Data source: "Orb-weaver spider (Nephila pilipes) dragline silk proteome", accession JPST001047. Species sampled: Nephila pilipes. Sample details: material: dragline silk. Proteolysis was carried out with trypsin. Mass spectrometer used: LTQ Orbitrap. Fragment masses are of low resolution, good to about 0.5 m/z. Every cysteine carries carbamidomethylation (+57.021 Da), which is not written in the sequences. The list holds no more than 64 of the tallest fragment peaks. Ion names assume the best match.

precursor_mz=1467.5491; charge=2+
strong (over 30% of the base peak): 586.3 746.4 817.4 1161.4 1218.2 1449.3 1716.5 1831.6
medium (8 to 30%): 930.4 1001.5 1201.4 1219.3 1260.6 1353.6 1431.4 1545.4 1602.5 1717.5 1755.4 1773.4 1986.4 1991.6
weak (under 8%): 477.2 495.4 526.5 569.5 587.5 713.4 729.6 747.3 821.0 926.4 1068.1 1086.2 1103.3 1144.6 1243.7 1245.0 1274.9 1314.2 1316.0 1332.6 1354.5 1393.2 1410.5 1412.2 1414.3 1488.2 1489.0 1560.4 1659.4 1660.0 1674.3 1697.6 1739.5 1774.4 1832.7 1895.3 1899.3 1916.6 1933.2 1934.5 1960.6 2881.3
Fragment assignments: y5 (586.3), y6 (746.4), y7 (817.4), y8 (930.4), y9 (1001.5), y10 (1161.4), y11 (1260.6), y13 (1431.4), y15 (1545.4), y16 (1602.5), y18 (1716.5), y19 (1831.6), y20 (1991.6), y26²⁺ (1353.6), y27²⁺ (1410.5), b9 (1103.3), b10 (1218.2), b16 (1560.4), b17 (1674.3), b18 (1773.4), y25-H2O²⁺ (1316.0), b9-NH3 (1086.2), b10-NH3 (1201.4), b12-H2O (1314.2), b18-H2O (1755.4), b19-NH3 (1916.6), b20-H2O (1986.4), y5 isotope (587.5), y6 isotope (747.3), b10 isotope (1219.3), y18 isotope (1717.5), b18 isotope (1774.4), y19 isotope (1832.7)
Top hit: NNGYCSCSCN[+0.9840]GGGGGGNVCAIACPPGCR - high
PTMs: deamidation on N10
Formula: C110H172N40O43S6
Precursor error: +0.3 ppm
Backbone bonds with an ion: 16 of 27
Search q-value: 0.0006
Order not fixed by the main ion series: G3-S8, P24-R28